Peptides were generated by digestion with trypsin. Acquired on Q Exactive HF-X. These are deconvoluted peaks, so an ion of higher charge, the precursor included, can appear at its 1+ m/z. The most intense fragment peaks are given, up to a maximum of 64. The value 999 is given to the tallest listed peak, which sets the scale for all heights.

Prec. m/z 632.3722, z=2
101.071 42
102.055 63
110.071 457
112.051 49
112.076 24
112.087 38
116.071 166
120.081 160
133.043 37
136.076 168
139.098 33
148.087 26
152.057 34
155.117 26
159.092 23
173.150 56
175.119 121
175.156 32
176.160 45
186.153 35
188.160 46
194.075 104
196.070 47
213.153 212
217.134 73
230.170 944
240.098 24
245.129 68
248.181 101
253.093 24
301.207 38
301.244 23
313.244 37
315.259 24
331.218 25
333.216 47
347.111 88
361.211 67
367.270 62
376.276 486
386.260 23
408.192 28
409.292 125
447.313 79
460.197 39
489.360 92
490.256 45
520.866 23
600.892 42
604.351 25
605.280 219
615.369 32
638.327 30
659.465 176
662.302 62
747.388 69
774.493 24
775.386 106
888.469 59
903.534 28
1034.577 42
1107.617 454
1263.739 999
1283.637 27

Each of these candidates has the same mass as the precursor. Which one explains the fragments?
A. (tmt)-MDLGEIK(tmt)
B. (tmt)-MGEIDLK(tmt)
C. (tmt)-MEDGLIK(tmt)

Candidate C.

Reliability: high
Fragment ions: 376.276 y1 +K(tmt), 489.360 y2 +I, 659.465 y4 +GL, 774.493 y5 +D, 903.534 y6 +E, 361.211 b1 +(tmt)-M, 490.256 b2 +E, 605.280 b3 +D, 662.302 b4 +G, 775.386 b5 +L, 888.469 b6 +I, 333.216 a1, 747.388 a5, 1263.739 parent, 102.055 E immonium, 230.170 whole tag